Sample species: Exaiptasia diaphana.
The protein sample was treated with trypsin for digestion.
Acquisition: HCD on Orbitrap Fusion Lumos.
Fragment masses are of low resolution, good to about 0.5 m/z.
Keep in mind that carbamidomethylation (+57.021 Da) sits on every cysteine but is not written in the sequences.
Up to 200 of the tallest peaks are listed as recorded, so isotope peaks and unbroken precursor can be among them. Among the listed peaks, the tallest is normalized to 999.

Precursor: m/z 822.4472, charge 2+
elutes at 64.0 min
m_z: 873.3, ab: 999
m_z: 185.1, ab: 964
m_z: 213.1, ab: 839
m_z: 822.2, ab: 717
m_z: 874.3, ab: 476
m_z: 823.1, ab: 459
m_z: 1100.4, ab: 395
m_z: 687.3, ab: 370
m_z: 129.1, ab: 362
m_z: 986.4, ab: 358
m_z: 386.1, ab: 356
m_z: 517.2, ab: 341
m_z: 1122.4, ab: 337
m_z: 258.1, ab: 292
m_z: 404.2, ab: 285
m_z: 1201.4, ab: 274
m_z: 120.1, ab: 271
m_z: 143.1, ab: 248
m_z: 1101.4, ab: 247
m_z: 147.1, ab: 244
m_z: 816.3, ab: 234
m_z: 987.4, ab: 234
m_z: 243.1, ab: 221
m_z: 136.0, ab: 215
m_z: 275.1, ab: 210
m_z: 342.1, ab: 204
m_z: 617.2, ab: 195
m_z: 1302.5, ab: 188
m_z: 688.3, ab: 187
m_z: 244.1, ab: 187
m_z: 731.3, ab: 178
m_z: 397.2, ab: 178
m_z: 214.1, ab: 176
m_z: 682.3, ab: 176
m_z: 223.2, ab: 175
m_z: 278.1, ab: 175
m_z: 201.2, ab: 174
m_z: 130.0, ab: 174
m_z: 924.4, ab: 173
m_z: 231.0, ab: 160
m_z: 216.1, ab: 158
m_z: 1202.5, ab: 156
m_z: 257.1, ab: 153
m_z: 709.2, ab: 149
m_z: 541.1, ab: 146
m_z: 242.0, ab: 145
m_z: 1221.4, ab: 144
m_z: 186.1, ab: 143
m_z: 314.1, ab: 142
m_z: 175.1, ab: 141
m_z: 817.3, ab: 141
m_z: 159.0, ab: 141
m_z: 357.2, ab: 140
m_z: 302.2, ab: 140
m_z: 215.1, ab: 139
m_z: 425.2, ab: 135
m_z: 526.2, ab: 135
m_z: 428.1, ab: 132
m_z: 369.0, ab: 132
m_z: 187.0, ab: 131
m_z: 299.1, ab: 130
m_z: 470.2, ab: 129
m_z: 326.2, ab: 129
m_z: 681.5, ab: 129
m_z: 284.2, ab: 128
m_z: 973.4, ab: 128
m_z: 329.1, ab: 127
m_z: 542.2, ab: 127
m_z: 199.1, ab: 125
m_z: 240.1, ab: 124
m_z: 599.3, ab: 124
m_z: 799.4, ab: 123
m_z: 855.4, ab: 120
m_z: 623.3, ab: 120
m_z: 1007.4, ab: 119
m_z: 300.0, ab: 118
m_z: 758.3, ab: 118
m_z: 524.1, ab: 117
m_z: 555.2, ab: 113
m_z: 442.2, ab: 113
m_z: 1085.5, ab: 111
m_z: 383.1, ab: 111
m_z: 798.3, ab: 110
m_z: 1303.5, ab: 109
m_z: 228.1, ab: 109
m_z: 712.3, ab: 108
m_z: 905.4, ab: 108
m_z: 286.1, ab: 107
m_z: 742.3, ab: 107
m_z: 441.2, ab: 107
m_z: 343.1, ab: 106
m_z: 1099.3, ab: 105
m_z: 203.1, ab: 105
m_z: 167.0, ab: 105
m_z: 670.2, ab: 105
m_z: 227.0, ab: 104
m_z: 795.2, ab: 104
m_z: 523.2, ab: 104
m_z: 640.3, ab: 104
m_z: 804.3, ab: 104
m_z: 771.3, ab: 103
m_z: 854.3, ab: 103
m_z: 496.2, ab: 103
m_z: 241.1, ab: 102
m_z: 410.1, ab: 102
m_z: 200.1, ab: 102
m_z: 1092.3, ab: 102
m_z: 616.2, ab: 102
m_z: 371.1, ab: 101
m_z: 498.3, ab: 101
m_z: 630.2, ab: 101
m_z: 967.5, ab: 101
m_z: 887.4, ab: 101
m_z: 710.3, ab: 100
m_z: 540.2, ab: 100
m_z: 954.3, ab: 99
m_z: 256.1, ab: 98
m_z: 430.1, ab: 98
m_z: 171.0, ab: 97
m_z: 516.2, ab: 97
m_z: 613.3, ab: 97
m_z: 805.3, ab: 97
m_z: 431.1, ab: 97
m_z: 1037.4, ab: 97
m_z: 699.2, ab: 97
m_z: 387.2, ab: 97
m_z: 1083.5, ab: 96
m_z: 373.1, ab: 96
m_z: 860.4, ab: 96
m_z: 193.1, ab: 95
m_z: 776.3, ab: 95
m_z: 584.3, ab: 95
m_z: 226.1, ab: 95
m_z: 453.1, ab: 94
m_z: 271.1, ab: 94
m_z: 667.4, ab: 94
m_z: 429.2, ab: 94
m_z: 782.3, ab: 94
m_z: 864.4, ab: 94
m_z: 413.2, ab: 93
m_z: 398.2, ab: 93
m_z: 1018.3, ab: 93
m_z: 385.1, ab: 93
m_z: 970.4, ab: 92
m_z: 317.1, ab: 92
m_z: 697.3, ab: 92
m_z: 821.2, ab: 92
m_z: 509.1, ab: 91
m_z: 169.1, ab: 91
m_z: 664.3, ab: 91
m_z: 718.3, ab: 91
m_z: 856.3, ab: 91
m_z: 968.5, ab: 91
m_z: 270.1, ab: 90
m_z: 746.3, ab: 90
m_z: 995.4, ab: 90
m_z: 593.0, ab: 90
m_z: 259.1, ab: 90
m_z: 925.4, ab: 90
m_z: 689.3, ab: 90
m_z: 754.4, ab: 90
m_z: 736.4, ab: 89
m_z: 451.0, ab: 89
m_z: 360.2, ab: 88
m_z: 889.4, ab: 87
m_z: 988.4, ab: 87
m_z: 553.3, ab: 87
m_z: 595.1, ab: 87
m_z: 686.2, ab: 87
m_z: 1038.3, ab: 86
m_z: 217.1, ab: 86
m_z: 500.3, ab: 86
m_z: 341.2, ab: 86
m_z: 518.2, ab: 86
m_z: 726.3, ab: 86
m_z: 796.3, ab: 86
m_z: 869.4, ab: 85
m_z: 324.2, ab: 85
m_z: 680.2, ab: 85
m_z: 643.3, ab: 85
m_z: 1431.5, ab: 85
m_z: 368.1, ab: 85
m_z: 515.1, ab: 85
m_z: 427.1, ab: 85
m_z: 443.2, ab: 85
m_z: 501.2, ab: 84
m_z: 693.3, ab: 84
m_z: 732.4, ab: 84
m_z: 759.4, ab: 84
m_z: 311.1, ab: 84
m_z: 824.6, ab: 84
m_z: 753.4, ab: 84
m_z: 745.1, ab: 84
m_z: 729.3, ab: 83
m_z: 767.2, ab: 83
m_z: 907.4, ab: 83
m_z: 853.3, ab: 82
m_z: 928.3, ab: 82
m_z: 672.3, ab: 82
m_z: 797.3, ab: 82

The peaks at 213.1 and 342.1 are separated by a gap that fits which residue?
The residue mass of glutamate (E) is 129.0, which matches the gap of 129.0.

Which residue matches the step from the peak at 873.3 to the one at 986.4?
A gap of 113.1 fits leucine or isoleucine (L/I), residue mass 113.1.

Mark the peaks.
y(1)-H2O 129.1 | y(1) 147.1 | a(2) 185.1 | b(2) 213.1 | y(2) 275.1 | a(3) 314.1 | b(3)-H2O 324.2 | b(3) 342.1 | y(3)-H2O 386.1 | y(3)-H2O 13C 387.2 | y(3) 404.2 | b(4)-H2O 425.2 | a(5) 516.2 | y(4) 517.2 | y(4) 13C 518.2 | b(5)-H2O 526.2 | y(5) or a(6) 630.2 | b(6)-H2O 640.3 | y(6) 687.3 | y(6) 13C 688.3 | b(7) 771.3 | y(7) 816.3 | y(7) 13C 817.3 | y(8) 873.3 | y(8) 13C 874.3 | y(9) 986.4 | y(9) 13C 987.4 | y(10) 1100.4 | y(10) 13C 1101.4 | y(11) 1201.4 | y(11) 13C 1202.5 | y(12) 1302.5 | y(12) 13C 1303.5 | y(13) 1431.5

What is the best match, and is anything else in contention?
1. VLETTNLGEGLIEQK [0.99]

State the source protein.
Spectrin alpha chain (A0A913XIN2), residues 1552 to 1566.

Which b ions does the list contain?
b2, b3 and b7.